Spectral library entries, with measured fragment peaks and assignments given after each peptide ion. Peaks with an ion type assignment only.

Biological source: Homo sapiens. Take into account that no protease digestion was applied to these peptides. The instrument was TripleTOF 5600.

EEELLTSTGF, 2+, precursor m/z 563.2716
120.083 71 imm F
166.086 100 y1
223.110 57 y2
231.096 51 a2
243.136 51 internal EL
259.088 44 b2
324.155 37 y3
370.126 86 b3-18
388.134 71 b3
483.204 83 b4-18
501.220 59 b4
512.243 34 y5
697.342 37 b6-18
715.348 37 b6
Conf.: very strong